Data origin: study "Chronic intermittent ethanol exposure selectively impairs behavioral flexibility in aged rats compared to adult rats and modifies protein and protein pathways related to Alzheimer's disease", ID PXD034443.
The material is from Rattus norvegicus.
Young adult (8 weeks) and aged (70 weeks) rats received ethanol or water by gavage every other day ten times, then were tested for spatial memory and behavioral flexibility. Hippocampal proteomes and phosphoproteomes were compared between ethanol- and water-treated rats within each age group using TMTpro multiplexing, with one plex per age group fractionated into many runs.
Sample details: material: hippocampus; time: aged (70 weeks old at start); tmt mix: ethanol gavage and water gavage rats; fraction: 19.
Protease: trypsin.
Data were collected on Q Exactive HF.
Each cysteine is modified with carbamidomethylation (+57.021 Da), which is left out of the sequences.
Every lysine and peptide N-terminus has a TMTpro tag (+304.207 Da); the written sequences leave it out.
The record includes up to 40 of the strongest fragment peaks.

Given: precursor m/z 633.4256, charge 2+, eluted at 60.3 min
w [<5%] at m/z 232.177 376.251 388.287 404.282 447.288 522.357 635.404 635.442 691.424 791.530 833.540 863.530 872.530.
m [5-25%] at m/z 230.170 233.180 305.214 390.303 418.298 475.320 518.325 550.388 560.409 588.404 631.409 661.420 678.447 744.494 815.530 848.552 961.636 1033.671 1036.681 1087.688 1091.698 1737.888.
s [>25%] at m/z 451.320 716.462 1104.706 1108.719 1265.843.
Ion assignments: y(1) +K 451.320; y(2) +A 522.357; y(3) +L 635.442; y(5) +GV 791.530; b(1) +V 404.282; b(2) +A 475.320; b(4) +GV 631.409; b(5) +L 744.494; b(6) +A 815.530; parent 1265.843; cleaved tag 305.214
Proposed peptide: VAGVLAK
ID confidence: tentative
Other contenders: AAALLAK (doubtful)
Different peptides fit this precursor.
Precursor neutral mass: 1264.837 Da